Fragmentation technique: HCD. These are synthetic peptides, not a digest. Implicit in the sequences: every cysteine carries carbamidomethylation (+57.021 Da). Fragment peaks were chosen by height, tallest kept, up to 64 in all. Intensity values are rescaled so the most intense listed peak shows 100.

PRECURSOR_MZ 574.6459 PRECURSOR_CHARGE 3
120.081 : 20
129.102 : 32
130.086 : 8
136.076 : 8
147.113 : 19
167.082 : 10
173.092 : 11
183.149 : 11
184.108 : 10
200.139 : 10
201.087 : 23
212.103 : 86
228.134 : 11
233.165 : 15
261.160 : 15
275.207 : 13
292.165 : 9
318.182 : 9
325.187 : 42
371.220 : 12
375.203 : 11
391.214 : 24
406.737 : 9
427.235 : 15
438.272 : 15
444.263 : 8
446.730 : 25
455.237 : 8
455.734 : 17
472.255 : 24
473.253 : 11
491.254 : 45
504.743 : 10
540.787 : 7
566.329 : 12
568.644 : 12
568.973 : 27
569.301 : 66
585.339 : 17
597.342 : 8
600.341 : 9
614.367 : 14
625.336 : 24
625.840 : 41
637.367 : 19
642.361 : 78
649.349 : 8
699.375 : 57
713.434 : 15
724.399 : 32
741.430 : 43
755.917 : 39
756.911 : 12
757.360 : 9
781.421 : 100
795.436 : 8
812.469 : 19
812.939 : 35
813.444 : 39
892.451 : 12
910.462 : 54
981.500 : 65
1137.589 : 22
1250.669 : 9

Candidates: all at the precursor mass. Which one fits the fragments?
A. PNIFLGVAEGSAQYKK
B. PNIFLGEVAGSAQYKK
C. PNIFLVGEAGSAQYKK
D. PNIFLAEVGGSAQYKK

Answer: A

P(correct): 99%
Labelled peaks:
781.42  y7
212.10  b2
642.36  b6
569.30  y11^2
981.50  y9
699.38  y13^2
910.46  y8
491.25  y9^2
741.43  b7
325.19  b3
625.84  y12^2
813.44  y15^2 M+1
755.92  y14^2
812.94  y15^2
129.10  y1-H2O
724.40  y6
568.97  p-NH3^3
446.73  y8-H2O^2
391.21  y7^2
625.34  b6-NH3
472.26  b4
201.09  AE internal
1137.59  y11
120.08  imm. F
147.11  y1
812.47  b8
637.37  y5
585.34  b5
455.73  y8^2
261.16  IF internal
233.17  IF-CO internal
438.27  y3
713.43  a7
614.37  a6
275.21  y2
892.45  y8-H2O
568.64  p-H2O^3
566.33  y4
228.13  NI internal
173.09  AE-CO internal
375.20  NIF internal
184.11  a2
200.14  NI-CO internal
292.17  YK internal
1250.67  y12
318.18  FLG internal
444.26  a4
130.09  y1-NH3
795.44  b8-NH3
136.08  imm. Y
540.79  y10^2